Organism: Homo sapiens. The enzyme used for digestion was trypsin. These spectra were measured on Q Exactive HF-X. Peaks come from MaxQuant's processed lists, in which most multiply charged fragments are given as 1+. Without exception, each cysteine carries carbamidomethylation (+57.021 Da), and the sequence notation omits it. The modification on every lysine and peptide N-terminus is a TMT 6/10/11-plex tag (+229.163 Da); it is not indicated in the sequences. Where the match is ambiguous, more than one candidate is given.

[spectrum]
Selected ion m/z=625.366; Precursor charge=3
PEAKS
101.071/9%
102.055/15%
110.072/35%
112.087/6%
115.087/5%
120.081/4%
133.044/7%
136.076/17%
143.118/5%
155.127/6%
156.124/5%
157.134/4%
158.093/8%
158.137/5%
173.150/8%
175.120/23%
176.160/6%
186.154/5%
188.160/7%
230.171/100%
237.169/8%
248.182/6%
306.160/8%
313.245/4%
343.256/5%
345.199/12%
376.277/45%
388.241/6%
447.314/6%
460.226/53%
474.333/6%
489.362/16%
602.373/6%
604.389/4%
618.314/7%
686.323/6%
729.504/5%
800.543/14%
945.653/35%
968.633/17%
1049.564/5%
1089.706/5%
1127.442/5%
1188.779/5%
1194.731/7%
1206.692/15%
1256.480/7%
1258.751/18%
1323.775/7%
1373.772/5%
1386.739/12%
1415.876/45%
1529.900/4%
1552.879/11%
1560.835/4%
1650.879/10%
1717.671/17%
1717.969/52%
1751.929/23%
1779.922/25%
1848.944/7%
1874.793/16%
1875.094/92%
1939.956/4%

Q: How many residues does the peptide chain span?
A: Peptide length = 10 residues.

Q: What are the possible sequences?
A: DDPEVQKDIK
Confidence in the match: almost certain, 99%

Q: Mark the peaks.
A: y1 = 376.277, y2 = 489.362, y3 = 604.389, y5 = 1089.706, y6 = 1188.779, y9 = 1529.900, b1 = 345.199, b2 = 460.226, b4 = 686.323, immonium Q = 101.071, immonium E = 102.055, intact tag = 230.171

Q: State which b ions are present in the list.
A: b1, b2 and b4.

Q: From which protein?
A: Stress-70 protein, mitochondrial (HSPA9, P38646), residues 129 to 138.